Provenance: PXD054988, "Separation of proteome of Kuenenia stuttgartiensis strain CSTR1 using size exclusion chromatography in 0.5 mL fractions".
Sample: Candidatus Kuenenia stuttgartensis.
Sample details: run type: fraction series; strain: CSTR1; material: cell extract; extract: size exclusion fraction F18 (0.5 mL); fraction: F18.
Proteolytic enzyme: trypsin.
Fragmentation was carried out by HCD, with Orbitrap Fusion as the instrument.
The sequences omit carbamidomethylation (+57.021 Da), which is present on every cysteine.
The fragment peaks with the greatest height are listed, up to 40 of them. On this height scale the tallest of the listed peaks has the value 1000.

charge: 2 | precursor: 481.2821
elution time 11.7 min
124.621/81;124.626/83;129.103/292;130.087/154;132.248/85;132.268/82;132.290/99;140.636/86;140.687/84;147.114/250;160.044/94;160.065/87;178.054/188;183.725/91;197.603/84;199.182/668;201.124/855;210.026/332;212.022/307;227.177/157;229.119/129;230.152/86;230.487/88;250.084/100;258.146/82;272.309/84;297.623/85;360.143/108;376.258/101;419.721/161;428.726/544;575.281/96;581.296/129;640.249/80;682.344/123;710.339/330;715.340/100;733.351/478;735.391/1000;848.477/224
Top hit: IITEETKK [0.98]
Elemental formula: C42H76N10O15; Bonds covered: 4 of 7; Protein: Ketol-acid reductoisomerase (NADP(+)) (ilvC, Q1PW68); Location: 266-273; Organism: Kuenenia stuttgartiensis; Neutral mass: 960.550 Da
Peaks accounted for:
y6: 735.391
a2: 199.182
y1-H2O: 129.103
y1: 147.114
y7: 848.477
b2: 227.177
y1-NH3: 130.087
internal TEE: 360.143
y3: 376.258